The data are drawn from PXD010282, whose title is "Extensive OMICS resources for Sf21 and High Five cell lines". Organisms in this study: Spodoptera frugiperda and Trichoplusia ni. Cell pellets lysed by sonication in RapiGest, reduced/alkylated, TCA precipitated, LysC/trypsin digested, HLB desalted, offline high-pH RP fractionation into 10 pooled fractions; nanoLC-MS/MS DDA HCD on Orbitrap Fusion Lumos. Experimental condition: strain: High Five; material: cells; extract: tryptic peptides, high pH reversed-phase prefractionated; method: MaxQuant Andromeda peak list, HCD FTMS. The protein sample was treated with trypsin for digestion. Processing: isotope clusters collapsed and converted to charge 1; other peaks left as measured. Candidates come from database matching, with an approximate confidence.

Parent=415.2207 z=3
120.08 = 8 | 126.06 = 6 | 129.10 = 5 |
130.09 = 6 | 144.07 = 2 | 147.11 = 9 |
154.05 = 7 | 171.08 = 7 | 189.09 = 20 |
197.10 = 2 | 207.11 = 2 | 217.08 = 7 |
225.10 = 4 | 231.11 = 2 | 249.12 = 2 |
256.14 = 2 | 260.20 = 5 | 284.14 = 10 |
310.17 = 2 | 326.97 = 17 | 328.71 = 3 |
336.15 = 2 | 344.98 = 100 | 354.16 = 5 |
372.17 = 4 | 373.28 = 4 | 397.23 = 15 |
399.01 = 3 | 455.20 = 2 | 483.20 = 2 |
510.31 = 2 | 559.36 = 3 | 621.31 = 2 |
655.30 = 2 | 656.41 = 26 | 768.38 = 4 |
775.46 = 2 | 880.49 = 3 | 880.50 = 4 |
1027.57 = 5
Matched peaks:
120.08,imm(F)
129.10,y1-H2O
130.09,y1-NH3
147.11,y1
189.09,a2
217.08,b2
260.20,y2
328.71,y5(2+)
354.16,internal FSH-H2O
372.17,internal FSH
373.28,y3
397.23,internal PWL
510.31,internal PWLL
559.36,y4
656.41,y5
880.50,y7
1027.57,y8
Proposed sequence: SEFSHPWLLK, probability 0.99
Modified residues: none
Molecular formula: C60H86N14O15
Share of listed intensity explained: 41%
Bonds covered: 7 of 9
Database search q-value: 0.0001
Source protein: Exonuclease GOR-like isoform X1 (LOC113498650, A0A7E5W1R1)
Position in protein: 82-91
Order taken from the database: S1-E2, S4-H5